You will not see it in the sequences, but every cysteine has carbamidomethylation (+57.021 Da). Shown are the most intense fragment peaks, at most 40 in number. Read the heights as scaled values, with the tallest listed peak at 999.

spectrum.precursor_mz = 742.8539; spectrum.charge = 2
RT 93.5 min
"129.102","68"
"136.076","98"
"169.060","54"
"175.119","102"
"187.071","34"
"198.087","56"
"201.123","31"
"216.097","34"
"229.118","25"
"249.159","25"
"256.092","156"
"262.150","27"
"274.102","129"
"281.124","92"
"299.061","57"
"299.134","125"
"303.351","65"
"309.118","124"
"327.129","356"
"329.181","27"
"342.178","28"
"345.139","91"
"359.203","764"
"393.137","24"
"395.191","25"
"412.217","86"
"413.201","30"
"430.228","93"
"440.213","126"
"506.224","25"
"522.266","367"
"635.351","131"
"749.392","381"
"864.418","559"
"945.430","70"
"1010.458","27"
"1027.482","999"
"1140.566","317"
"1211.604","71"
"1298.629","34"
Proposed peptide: EGSALYDNLYPSR
How sure: 99%
Also possible: none
Modified residues: none
Calculated mass: 1483.6943 Da
Ion assignments:
175.119  y1
262.150  y2
359.203  y3
522.266  y4
635.351  y5
749.392  y6
864.418  y7
1027.482  y8
1140.566  y9
1211.604  y10
1298.629  y11
187.071  b2
274.102  b3
345.139  b4
342.178  y3-17
1010.458  y8-17
169.060  b2-18
256.092  b3-18
327.129  b4-18
440.213  b5-18
945.430  b9-18
198.087  int(GSA-18)
216.097  int(GSA)
329.181  int(GSAL)
393.137  int(YDN)
506.224  int(LYDN)
136.076  immonium Y

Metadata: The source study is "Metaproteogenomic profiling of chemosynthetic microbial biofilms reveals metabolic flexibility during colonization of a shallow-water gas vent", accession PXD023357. Conditions of this sample: organism: microbial mat metagenome (Epsilon- and Gammaproteobacteria); material: filamentous microbial biofilm; setting: shallow-water marine gas vent, about 3 m depth; extract: total protein, Laemmli buffer and urea, in-gel trypsin digest; method: label-free nanoLC-MS/MS, C18, Q Exactive HF, data-dependent acquisition. Proteolytic enzyme: trypsin.